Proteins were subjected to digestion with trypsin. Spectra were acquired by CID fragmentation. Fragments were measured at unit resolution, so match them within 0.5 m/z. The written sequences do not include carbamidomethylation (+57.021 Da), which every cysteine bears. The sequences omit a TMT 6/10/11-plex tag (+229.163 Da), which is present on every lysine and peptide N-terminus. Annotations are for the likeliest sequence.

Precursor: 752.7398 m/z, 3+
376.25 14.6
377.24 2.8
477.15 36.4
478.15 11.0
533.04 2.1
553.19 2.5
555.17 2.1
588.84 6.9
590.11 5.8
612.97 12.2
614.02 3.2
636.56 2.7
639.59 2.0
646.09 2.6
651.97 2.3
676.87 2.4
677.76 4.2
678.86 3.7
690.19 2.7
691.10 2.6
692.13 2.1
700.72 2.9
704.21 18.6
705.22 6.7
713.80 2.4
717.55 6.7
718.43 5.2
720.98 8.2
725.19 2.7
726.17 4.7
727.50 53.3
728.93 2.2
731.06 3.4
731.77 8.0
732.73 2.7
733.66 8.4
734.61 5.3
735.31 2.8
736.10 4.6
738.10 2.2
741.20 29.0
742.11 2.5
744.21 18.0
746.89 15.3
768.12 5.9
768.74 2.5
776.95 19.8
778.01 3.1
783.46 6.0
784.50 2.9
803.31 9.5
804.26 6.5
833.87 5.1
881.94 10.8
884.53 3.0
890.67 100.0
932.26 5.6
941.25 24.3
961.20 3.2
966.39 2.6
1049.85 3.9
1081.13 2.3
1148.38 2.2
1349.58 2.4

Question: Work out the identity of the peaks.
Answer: 376.25 (y(1) +K) | 477.15 (y(2) +T) | 590.11 (y(3) +I) | 704.21 (y(4) +N) | 803.31 (y(5) +V) | 966.39 (y(6) +Y) | 961.20 (b(7)) | 727.50 (b(11)++) | 776.95 (b(12)++ +V) | 833.87 (b(13)++ +N) | 890.67 (b(14)++ +I) | 941.25 (b(15)++ +T) | 881.94 (b(14)-NH3++ or b(14)-H2O++) | 746.89 (precursor-H2O+++) | 377.24 (y(1) M+1) | 478.15 (y(2) M+1) | 705.22 (y(4) M+1)

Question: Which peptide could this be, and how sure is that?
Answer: TANCTLANTNYVNITK (0.99)

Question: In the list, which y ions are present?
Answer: y1, y2, y3, y4, y5 and y6.

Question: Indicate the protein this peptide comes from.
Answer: Potassium voltage-gated channel subfamily A member 2 (Kcna2, P63141), residues 479 to 494.

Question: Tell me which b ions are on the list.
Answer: b7, b11, b12, b13, b14 and b15.